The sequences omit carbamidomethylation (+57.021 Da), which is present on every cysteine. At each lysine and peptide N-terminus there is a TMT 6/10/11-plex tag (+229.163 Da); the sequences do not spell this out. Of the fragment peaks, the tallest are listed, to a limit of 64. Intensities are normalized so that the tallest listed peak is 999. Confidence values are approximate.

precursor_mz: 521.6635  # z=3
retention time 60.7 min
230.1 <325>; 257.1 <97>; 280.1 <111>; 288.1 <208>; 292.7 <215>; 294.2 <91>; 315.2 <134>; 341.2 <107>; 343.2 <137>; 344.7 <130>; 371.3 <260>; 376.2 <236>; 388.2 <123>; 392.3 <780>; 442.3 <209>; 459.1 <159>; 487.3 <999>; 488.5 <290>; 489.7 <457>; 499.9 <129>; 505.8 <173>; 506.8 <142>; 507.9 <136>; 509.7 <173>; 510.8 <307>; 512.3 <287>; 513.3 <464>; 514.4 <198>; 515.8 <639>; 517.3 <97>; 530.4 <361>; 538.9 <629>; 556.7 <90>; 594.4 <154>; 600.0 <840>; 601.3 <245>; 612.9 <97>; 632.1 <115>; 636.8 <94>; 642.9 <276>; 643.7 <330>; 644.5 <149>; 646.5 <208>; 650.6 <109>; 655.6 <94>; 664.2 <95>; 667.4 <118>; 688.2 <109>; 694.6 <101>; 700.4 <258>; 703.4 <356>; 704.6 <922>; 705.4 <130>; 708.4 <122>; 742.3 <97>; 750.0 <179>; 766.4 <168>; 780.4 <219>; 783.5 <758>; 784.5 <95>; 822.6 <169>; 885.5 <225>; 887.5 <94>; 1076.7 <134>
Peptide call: ASVPPVPGKPR - confident, 99%
Error: -1.5 ppm
Intensity explained: 34%
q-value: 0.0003
Source protein: Caskin-1 (CASKIN1, Q8WXD9)
Residues: 754-764
Organism: Homo sapiens
Residues the ladder does not order: P7-G8, P10-R11
Peaks accounted for: 315.2 y3(2+), 341.2 b5(2+), 388.2 b2, 392.3 y5(2+), 442.3 y6(2+), 487.3 b3, 488.5 b3 isotope, 515.8 p-H2O(3+), 538.9 y8(2+), 632.1 y10(2+), 646.5 b9(2+), 780.4 b6, 783.5 y5, 784.5 y5 isotope, 1076.7 y8

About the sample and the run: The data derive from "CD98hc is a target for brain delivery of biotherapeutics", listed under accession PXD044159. organism=Homo sapiens. Protein cleavage by trypsin. The instrument was Orbitrap Fusion, and the fragmentation method was CID. Fragment tolerance: 0.5 m/z.